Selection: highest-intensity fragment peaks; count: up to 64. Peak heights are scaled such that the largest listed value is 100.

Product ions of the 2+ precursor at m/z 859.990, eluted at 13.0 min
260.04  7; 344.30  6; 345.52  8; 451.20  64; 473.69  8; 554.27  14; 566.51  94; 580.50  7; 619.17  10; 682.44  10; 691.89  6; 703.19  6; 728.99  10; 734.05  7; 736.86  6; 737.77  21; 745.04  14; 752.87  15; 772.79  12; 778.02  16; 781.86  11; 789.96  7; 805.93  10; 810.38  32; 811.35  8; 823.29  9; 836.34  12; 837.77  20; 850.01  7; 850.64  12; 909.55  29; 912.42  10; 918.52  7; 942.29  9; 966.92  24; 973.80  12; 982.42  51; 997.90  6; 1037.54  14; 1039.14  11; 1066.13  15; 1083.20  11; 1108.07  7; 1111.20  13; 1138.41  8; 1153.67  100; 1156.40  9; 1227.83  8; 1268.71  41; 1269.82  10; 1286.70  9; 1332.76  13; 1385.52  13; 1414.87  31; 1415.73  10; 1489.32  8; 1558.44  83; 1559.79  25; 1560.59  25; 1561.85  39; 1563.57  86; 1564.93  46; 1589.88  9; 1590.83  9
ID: [TMTpro]-K[TMTpro]GDEDDK[TMTpro]
Posterior probability: 0.75
Peak identities:
451.20: y1
566.51: y2
737.77: b1
810.38: y4
811.35: y4 isotope
909.55: b3
982.42: y6
1153.67: b5
1268.71: b6
1269.82: b6 isotope

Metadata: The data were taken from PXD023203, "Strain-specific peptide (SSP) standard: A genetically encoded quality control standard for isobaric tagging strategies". Sample species: Mus musculus. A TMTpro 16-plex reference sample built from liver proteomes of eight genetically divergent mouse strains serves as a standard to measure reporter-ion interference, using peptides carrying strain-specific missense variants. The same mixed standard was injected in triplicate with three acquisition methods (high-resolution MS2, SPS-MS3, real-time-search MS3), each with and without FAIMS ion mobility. Sample conditions: material: liver; mixed channels: liver from 8 mouse strains (129S1/SvImJ, A/J, C57BL/6J, CAST/EiJ, NOD/ShiLtJ, NZO/HlLtJ, PWK/PhJ, WSB/EiJ). Cleaved with trypsin. Recorded with CID fragmentation (instrument: Orbitrap Eclipse). The fragment scans are low resolution (about ±0.5 m/z).